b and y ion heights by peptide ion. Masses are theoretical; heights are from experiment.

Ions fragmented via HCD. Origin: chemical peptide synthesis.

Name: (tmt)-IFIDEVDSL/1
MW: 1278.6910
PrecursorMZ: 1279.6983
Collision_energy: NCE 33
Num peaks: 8
343.254 58 b1
490.323 75 b2
603.407 37 b3
718.434 100 b4
847.476 73 b5
946.545 25 b6
1061.572 54 b7
1148.604 13 b8

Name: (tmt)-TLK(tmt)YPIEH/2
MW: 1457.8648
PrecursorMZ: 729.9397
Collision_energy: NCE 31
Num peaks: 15
156.077 33 y1
285.119 10 y2
331.218 8 b1
444.302 5 b2
482.815 17 b4²⁺
495.256 15 y4
531.342 5 b5²⁺
587.884 33 b6²⁺
652.405 100 b7²⁺
658.320 6 y5
801.560 13 b3
964.623 12 b4
1015.577 4 y6
1128.661 3 y7
1174.760 5 b6

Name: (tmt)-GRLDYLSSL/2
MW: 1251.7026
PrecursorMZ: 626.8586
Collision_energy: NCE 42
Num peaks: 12
132.102 9 y1
219.134 12 y2
336.206 100 b4²⁺
417.737 13 b5²⁺
443.293 2 b2
474.279 7 b6²⁺
517.795 5 b7²⁺
556.377 2 b3
561.311 4 b8²⁺
671.404 13 b4
834.467 5 b5
947.551 1 b6

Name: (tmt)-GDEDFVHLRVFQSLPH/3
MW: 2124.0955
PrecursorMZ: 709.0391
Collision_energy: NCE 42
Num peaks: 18
156.077 100 y1
253.130 41 y2
287.192 3 b1
402.219 14 b2
515.246 13 b7²⁺
531.261 5 b3
571.788 3 b8²⁺
646.288 35 b4
649.838 9 b9²⁺
699.372 3 b10²⁺
772.907 6 b11²⁺
793.357 16 b5
836.936 9 b12²⁺
880.452 5 b13²⁺
892.425 16 b6
1029.484 3 b7
1096.626 1 y9
1142.568 1 b8

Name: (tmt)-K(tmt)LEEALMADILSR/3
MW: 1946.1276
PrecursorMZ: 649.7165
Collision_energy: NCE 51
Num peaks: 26
175.119 76 y1
262.151 20 y2
294.218 23 b1²⁺
350.760 13 b2²⁺
375.235 14 y3
415.281 61 b3²⁺
479.802 100 b4²⁺
488.319 73 y4
515.321 68 b5²⁺
571.863 25 b6²⁺
587.428 16 b1
603.346 8 y5
637.383 5 b7²⁺
674.383 7 y6
700.512 5 b2
730.415 4 b9²⁺
805.424 6 y7
829.555 10 b3
843.499 2 b11²⁺
918.508 3 y8
958.597 14 b4
989.545 4 y9
1029.635 8 b5
1118.587 2 y10
1142.719 2 b6
1360.714 1 y12

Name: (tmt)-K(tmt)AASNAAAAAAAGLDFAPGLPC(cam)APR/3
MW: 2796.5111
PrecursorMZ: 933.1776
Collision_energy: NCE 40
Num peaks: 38
172.108 1 y3²⁺
175.119 13 y1
272.172 10 y2
294.218 1 b1²⁺
329.736 2 b2²⁺
343.209 4 y3
365.255 3 b3²⁺
408.771 3 b4²⁺
465.792 30 b5²⁺
501.311 56 b6²⁺
536.829 78 b7²⁺
572.348 100 b8²⁺
587.428 6 b1
600.292 21 y5
607.867 69 b9²⁺
643.385 49 b10²⁺
658.465 3 b2
678.904 14 b11²⁺
713.376 2 y6
714.422 2 b12²⁺
729.502 2 b3
742.933 3 b13²⁺
770.398 5 y7
856.988 2 b15²⁺
867.451 40 y8
930.577 7 b5
938.488 15 y9
1001.614 6 b6
1072.651 9 b7
1085.556 26 y10
1143.689 9 b8
1200.583 13 y11
1214.726 7 b9
1285.763 5 b10
1313.667 4 y12
1370.688 11 y13
1441.726 6 y14
1512.763 4 y15

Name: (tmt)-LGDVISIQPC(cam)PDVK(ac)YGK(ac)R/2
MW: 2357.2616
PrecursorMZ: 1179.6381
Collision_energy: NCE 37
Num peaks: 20
175.119 12 y1
343.254 15 b1
345.224 2 y2
400.276 10 b2
402.246 4 y3
515.303 100 b3
565.309 7 y4
614.371 42 b4
727.455 27 b5
735.415 6 y5
814.487 36 b6
834.483 54 y6
927.571 13 b7
1046.563 8 y8
1055.630 19 b8
1206.594 2 y9
1303.646 27 y10
1431.705 5 y11
1631.821 8 y13
1843.974 2 y15

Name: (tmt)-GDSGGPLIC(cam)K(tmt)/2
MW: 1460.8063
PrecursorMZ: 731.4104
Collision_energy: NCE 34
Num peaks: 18
287.192 12 b1
376.276 47 y1
402.219 100 b2
489.251 21 b3
536.306 95 y2
546.272 20 b4
603.294 41 b5
649.390 36 y3
700.346 8 b6
762.474 5 y4
813.430 54 b7
859.527 30 y5
916.549 16 y6
926.514 50 b8
973.570 18 y7
1060.602 39 y8
1086.545 11 b9
1175.629 6 y9

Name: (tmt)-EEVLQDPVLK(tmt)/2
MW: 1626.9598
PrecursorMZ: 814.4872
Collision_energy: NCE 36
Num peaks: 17
359.213 14 b1
376.276 28 y1
488.255 32 b2
489.360 21 y2
587.324 30 b3
588.428 3 y3
685.481 100 y4
700.408 22 b4
828.466 13 b5
928.567 6 y6
943.493 64 b6
1040.546 2 b7
1041.651 7 y7
1139.615 5 b8
1140.719 3 y8
1252.699 4 b9
1269.762 2 y9

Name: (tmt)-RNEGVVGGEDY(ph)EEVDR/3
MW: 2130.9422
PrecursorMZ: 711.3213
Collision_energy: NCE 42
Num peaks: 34
175.119 100 y1
193.639 6 b1²⁺
250.661 11 b2²⁺
290.146 22 y2
315.182 32 b3²⁺
343.693 56 b4²⁺
386.271 8 b1
389.214 28 y3
393.227 42 b5²⁺
442.761 21 b6²⁺
471.272 16 b7²⁺
499.783 11 b8²⁺
500.314 3 b2
518.257 25 y4
564.304 15 b9²⁺
621.817 77 b10²⁺
629.357 5 b3
647.299 20 y5
686.378 21 b4
743.332 9 b11²⁺
785.447 29 b5
807.854 6 b12²⁺
872.375 7 b13²⁺
884.515 7 b6
890.329 27 y6
941.537 4 b7
979.423 2 b15²⁺
998.558 4 b8
1005.356 16 y7
1127.601 2 b9
1191.420 7 y9
1242.628 3 b10
1248.442 21 y10
1347.510 7 y11

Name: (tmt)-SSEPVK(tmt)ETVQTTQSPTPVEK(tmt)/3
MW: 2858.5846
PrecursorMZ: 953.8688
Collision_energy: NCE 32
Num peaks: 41
317.202 5 b1
351.223 12 y4²⁺
376.276 30 y1
404.234 4 b2
450.274 5 y6²⁺
493.790 4 y7²⁺
505.318 20 y2
533.277 22 b3
543.832 9 b6²⁺
557.819 3 y8²⁺
604.387 4 y3
608.343 18 y9²⁺
658.867 30 y10²⁺
701.440 63 y4
708.411 43 b9²⁺
729.398 4 b5
772.440 54 b10²⁺
802.487 12 y5
822.964 43 b11²⁺
873.488 37 b12²⁺
899.540 95 y6
937.517 63 b13²⁺
981.033 100 b14²⁺
986.572 53 y7
1029.560 3 b15²⁺
1066.104 8 y15²⁺
1080.083 32 b16²⁺
1086.656 3 b6
1114.631 13 y8
1115.638 5 y16²⁺
1164.165 22 y17²⁺
1178.144 7 b18²⁺
1215.678 17 y9
1228.686 4 y18²⁺
1242.665 8 b19²⁺
1272.202 4 y19²⁺
1316.726 20 y10
1415.815 7 b9
1444.785 11 y11
1543.873 5 b10
1644.921 3 b11

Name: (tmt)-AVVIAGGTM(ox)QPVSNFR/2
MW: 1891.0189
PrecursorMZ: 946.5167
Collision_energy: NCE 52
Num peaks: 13
175.119 18 y1
301.207 100 b1
322.187 5 y2
400.276 68 b2
436.230 5 y3
499.344 33 b3
523.262 2 y4
612.428 10 b4
622.331 1 y5
683.465 4 b5
719.383 3 y6
740.487 2 b6
797.508 2 b7